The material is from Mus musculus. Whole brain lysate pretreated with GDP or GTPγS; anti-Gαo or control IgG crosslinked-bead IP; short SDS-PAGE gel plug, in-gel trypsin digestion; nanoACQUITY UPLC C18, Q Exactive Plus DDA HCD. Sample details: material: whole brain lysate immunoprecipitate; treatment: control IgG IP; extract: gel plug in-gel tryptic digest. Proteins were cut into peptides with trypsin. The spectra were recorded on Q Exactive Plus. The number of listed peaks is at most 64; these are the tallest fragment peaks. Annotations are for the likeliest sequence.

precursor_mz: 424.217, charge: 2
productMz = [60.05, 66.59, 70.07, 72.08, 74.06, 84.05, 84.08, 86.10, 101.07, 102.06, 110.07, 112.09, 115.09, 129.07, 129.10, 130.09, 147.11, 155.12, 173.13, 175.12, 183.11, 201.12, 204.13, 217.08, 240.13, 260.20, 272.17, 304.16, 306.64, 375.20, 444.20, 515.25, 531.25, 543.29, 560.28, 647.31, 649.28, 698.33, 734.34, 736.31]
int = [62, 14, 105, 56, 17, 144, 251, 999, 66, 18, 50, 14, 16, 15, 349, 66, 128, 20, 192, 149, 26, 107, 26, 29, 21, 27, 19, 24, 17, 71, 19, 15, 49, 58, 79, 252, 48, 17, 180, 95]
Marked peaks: 60.05 Imm-S; 84.05 Imm-E-H2O; 86.10 Imm-L/I; 101.07 Imm-Q; 102.06 Imm-E; 112.09 Imm-R-NH3; 173.13 a2+; 175.12 y1+; 183.11 b2-H2O+; 201.12 b2+; 304.16 y2+; 375.20 y3+; 560.28 y5+; 647.31 y6+; 734.34 y7+
Suggested sequence: LSSGQAER (0.99)
Modified residues: none; Molecular formula: C33H58N12O14; Monoisotopic mass: 846.4195 Da; Share of listed intensity explained: 61%; Bond coverage: 6 of 7; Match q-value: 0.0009; Protein match: G protein-regulated inducer of neurite outgrowth 1 (Gprin1, Q3UNH4)